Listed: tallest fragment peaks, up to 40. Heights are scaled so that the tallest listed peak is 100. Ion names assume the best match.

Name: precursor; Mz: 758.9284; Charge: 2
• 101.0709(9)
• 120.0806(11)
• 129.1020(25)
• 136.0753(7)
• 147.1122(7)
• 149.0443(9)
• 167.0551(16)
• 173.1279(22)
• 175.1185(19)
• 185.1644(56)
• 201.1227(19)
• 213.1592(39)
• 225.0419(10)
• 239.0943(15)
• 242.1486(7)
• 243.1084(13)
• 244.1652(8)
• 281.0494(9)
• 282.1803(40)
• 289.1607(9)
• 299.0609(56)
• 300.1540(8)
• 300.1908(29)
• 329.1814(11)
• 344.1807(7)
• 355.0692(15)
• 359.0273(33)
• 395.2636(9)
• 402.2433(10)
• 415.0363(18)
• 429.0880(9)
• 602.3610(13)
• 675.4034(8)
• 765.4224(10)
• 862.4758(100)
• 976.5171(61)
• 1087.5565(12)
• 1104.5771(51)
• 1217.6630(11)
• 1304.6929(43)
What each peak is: 101.07 = immonium Q; 136.08 = immonium Y; 173.13 = int(SI-28); 175.12 = y1; 185.16 = a2; 201.12 = int(SI); 213.16 = b2; 242.15 = int(IQ); 243.11 = int(QN); 282.18 = b3-18; 289.16 = y2; 300.19 = b3; 329.18 = int(SIQ); 395.26 = b4-18; 402.24 = y3; 602.36 = y5; 765.42 = y6; 862.48 = y7; 976.52 = y8; 1087.56 = y9-17; 1104.58 = y9; 1217.66 = y10; 1304.69 = y11
Peptide call: IVSIQNPYSLLNR - 99%
Calculated mass: 1515.8409 Da
Error: +0.9 ppm
Share of listed intensity explained: 70%
Cleavages seen: 10 of 12
Observed mass: 1515.842 Da
Stretches of unproven order: I1-V2, S9-L10

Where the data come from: Proteolysis: trypsin. The instrument used was Q Exactive HF.